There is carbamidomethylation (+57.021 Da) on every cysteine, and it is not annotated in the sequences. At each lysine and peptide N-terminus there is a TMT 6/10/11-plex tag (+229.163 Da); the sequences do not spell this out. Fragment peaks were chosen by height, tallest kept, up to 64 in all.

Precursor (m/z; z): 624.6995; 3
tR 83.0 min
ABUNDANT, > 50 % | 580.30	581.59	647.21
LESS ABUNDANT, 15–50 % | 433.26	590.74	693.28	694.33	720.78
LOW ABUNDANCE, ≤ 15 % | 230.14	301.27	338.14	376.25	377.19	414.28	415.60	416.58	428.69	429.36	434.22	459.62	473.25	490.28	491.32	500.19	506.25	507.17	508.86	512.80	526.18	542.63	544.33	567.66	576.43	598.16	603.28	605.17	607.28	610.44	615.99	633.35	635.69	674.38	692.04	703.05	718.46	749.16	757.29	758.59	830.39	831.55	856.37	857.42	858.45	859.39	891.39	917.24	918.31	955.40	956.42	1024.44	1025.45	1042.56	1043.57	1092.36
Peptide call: ALPDMVVSHLFGK
Conf.: almost certain
Chemical formula: C81[13C]8H144N18[15N]2O21S; Calculated monoisotopic mass: 1871.0745 Da; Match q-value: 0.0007; Source protein: Protein NDRG1 (NDRG1, Q92597); Residues: 186-198
Ions assigned: 376.25 y1, 433.26 y2, 580.30 y3, 693.28 y4, 830.39 y5, 459.62 y6++, 508.86 y7++, 301.27 b1, 414.28 b2, 757.29 b5, 856.37 b6, 428.69 b6++, 955.40 b7, 1042.56 b8, 590.74 b9++, 647.21 b10++, 720.78 b11++, 512.80 b8-H2O++, 434.22 y2 M+1, 694.33 y4 M+1, 831.55 y5 M+1

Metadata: Species: Homo sapiens. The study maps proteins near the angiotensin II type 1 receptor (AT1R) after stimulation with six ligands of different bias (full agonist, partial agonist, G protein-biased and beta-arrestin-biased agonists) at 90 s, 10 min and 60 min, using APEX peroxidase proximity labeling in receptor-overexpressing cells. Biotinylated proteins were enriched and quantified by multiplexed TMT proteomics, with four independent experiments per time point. Experimental condition: material: cells (streptavidin-enriched proximity-labeled proteins); genotype: doxycycline-inducible AT1R-APEX overexpression; extract: biotin-streptavidin enrichment; method: TMT multiplexed labeling, Orbitrap. Proteins were cut into peptides with trypsin. The fragmentation method was CID. Expect fragment mass errors of up to 0.5 m/z.